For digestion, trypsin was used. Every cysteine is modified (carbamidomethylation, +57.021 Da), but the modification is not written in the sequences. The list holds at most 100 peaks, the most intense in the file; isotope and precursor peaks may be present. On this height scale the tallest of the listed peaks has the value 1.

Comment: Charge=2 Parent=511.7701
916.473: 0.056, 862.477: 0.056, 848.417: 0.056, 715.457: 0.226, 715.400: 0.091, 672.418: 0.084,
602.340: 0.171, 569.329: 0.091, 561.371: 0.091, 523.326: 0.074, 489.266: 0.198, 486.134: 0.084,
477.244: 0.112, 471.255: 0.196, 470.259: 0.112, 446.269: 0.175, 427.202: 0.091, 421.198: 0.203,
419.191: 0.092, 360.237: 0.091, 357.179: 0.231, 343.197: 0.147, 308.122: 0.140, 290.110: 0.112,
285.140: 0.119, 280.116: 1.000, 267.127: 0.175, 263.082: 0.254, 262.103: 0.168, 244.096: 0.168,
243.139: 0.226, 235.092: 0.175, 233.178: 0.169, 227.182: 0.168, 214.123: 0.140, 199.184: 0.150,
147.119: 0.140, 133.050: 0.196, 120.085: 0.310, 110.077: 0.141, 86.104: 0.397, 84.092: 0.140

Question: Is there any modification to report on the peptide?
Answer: No, none to report.

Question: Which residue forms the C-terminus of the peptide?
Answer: It is lysine (K).

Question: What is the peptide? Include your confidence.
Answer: CFLLENVK - high, 99%

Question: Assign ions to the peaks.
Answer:
- y1, 147.12
- y3, 360.24
- y4, 489.27
- y5, 602.34
- y6, 715.46
- y7, 862.48
- b3, 421.20
- y3-NH3, 343.20
- y4-H2O, 471.26
- a2, 280.12
- LEN internal, 357.18
- LLEN internal, 470.26
- immonium F, 120.09